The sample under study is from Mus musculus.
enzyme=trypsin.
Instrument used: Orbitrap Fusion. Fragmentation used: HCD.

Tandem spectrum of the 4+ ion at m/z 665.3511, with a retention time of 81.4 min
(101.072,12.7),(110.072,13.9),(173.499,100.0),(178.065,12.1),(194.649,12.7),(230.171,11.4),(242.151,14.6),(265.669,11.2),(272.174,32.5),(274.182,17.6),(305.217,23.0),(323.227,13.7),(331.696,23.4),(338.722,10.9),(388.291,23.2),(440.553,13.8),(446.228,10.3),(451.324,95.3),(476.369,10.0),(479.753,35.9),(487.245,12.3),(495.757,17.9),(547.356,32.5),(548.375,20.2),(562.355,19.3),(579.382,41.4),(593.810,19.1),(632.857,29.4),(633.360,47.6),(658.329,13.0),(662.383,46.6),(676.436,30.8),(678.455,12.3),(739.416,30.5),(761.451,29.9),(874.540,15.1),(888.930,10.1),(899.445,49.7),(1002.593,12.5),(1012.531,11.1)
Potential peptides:
- NK(+304.21)DVLQAETSQQLC(+57.02)C(+57.02)QK(+304.21) - near certain, 99%
Mods: a TMTpro tag on K2, carbamidomethylation on C14, carbamidomethylation on C15 and a TMTpro tag on K17
Elemental formula: C98[13C]14H190N28[15N]4O37S2
Error: -0.3 ppm
Backbone bonds with an ion: 10 of 16
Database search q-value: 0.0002
Source protein: Sorting nexin-6 (Snx6, Q6P8X1)
Residues: 334-350
Species: Mus musculus
Observed mass: 2657.375 Da
Matched peaks: Q immonium (101.072) | internal LQ (242.151) | b2-NH3^2+ (265.669) | b2^2+ (274.182) | intact tag (305.217) | b3^2+ (331.696) | y1 (451.324) | b2 (547.356) | y2-NH3 (562.355) | y2 (579.382) | b3 (662.383) | y3 (739.416) | b4 (761.451) | b5 (874.540) | y4 (899.445) | b6 (1002.593) | y5 (1012.531)